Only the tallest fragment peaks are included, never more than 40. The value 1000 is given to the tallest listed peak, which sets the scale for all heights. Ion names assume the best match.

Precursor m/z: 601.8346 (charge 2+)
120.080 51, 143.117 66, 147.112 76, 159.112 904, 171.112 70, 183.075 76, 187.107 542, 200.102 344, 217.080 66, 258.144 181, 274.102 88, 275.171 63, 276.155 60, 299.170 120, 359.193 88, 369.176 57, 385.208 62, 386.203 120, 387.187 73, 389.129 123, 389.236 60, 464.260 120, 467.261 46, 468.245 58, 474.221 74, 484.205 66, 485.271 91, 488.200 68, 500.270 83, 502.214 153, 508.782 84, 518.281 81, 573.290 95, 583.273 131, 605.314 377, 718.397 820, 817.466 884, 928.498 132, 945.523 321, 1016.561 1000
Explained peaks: 147.112 is y1 +K; 276.155 is y2 +E; 389.236 is y3 +L; 518.281 is y4 +E; 605.314 is y5 +S; 718.397 is y6 +L; 817.466 is y7 +V; 945.523 is y8 +Q; 1016.561 is y9 +A; 508.782 is y9 2+; 187.107 is b2 +SV; 258.144 is b3 +A; 386.203 is b4 +Q; 485.271 is b5 +V; 500.270 is y4-H2O; 928.498 is y8-NH3; 464.260 is y8-H2O 2+; 369.176 is b4-NH3; 467.261 is b5-H2O; 468.245 is b5-NH3; 159.112 is a2; 143.117 is int. VA-CO; 171.112 is int. VA; 200.102 is int. AQ; 217.080 is int. SE; 299.170 is int. VAQ
Candidate: SVAQVLSELEK
Confidence: firm, 99%
Modified residues: none
Elemental formula: C52H91N13O19
Mass error: -0.6 ppm
Backbone bonds with an ion: 9 of 10

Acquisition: Species listed for the study: Yarrowia lipolytica and Rhodotorula toruloides. Sample conditions: strain: IFO0880; material: cells; method: label-free data-dependent acquisition, Orbitrap Fusion Lumos. Protein cleavage by trypsin. Fragmentation = HCD.